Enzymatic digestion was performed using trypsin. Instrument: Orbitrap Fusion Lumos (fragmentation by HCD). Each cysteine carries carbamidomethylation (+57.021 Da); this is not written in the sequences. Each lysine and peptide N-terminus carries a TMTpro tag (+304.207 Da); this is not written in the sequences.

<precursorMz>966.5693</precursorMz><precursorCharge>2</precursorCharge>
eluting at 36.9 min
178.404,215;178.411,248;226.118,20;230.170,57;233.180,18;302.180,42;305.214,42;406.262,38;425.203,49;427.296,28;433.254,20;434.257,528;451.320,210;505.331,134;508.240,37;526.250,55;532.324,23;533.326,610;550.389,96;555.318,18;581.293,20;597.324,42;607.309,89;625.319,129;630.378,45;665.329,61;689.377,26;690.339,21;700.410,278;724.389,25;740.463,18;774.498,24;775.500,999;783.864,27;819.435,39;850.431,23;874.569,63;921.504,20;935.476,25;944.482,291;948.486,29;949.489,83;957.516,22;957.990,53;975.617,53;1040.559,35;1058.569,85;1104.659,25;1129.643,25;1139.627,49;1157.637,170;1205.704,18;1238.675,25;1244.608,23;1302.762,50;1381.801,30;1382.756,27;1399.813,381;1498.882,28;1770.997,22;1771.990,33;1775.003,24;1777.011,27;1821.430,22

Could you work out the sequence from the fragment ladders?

The precursor m/z of 966.5693 at charge 2+ translates to a neutral mass of 1931.124 Da.

y ladder, starting at 19.018 for water plus a proton, read from the C-terminus:
y1 451.320: +432.302 = K(+304.21)
y2 550.389: +99.069 = V
y4 775.500: +225.111 = a mass that would fit P + Q
y5 874.569: +99.069 = V
y6 975.617: +101.048 = T
y7 1104.659: +129.042 = E
y8 1205.704: +101.045 = T
y9 1302.762: +97.058 = P
y10 1399.813: +97.051 = P
y11 1498.882: +99.069 = V
Step from the last y ion to MH+: 433.25 = E with the terminal +304.21

In the b series, reading runs from the N-terminus and begins at a proton (1.007):
b1 434.257: +433.250 = E with the terminal +304.21
b2 533.326: +99.069 = V
b3 630.378: +97.052 = P
b 957.516: +327.138 = a gap, not read here
b 1058.569: +101.053 = T
b 1157.637: +99.068 = V
b 1382.756: +225.119 = a mass that would fit P + Q
Gap between the last b ion and the whole peptide (MH+, less water): 531.36 = a mass that would fit K(+304.21) + V

These steps get as far as EVPPTETV(225.119 Da)VK, leaving the gaps open.

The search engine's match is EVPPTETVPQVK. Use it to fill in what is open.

Gap 225.119 -> PQ (225.111)
Total: 1931.122 Da calculated, 1931.124 Da from the precursor.

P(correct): 99%
Peak assignments: int(PQ) (226.118), whole tag (305.214), a1 (406.262), int(PPTE) (425.203), b1 (434.257), y1 (451.320), a2 (505.331), int(PPTET) (526.250), b2 (533.326), y2 (550.389), int(PPTETV) (625.319), b3 (630.378), y10^2 (700.410), y4 (775.500), y5 (874.569), b6 (957.516), y6 (975.617), b7-H2O (1040.559), b7 (1058.569), y7 (1104.659), a8 (1129.643), b8-H2O (1139.627), b8 (1157.637), y8 (1205.704), y9 (1302.762), y10-H2O (1381.801), b10 (1382.756), y10 (1399.813), y11 (1498.882)